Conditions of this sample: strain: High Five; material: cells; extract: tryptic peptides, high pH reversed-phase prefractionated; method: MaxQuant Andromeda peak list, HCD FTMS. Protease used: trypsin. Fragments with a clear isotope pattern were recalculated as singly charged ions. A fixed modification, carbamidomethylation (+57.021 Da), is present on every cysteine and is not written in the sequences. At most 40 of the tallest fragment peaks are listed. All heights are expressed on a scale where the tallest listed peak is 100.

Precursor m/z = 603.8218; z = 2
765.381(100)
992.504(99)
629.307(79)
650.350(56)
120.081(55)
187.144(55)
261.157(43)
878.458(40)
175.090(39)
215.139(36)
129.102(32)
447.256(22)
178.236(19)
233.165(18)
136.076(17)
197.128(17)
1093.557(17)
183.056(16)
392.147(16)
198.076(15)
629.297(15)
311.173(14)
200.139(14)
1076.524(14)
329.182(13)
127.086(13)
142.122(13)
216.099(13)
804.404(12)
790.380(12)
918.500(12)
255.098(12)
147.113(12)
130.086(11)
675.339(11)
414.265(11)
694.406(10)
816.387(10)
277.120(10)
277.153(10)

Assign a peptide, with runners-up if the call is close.
LTNIDFELNK
Estimated confidence: 99%

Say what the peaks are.
147.11 = y1, 261.16 = y2, 650.35 = y5, 765.38 = y6, 878.46 = y7, 992.50 = y8, 1093.56 = y9, 215.14 = b2, 329.18 = b3, 129.10 = y1-H2O, 130.09 = y1-NH3, 1076.52 = y9-NH3, 197.13 = b2-H2O, 311.17 = b3-H2O, 816.39 = b7-NH3, 187.14 = a2, 216.10 = internal TN, 277.12 = internal FE, 392.15 = internal DFE, 120.08 = imm F